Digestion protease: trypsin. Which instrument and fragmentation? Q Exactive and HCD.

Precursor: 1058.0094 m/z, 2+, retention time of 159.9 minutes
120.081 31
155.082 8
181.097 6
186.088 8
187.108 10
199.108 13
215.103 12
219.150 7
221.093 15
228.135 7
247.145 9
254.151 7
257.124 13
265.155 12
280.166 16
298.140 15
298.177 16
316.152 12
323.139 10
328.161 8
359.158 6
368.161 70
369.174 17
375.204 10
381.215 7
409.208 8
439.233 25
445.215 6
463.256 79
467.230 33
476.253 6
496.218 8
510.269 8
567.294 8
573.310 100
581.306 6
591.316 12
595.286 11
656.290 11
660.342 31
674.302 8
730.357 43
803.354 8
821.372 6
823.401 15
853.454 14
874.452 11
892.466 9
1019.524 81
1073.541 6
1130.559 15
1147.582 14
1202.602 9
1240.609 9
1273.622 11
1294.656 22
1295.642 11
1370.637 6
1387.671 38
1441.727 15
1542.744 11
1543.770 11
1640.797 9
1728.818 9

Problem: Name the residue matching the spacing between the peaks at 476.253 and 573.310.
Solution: That is a gap of 97.057, so it matches proline (P) (residue mass 97.053).

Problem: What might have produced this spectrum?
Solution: DVTAGETFFQPVYSPPTMK (99%)

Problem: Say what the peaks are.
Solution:
120.081,immonium F
181.097,PT-H2O internal
187.108,a2
199.108,PT internal
215.103,b2
298.140,b3-H2O
316.152,b3
359.158,TAGE internal
369.174,b4-H2O
476.253,y4
510.269,y9²⁺
573.310,y5
656.290,b7-H2O
660.342,y6
674.302,b7
803.354,b8-H2O
821.372,b8
823.401,y7
1019.524,y9
1130.559,y10-NH3
1147.582,y10
1294.656,y11
1441.727,y12
1728.818,y15

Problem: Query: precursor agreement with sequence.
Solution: Taking 1058.0088 as the calculated m/z, the error equals +0.6 ppm.

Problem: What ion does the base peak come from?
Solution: The signal at m/z 573.310 corresponds to y5, namely the last 5 residues (PPTMK), charge 1+.

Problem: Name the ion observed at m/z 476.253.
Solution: The identity of the m/z 476.253 peak is y4: the last 4 residues (PTMK), charge 1+.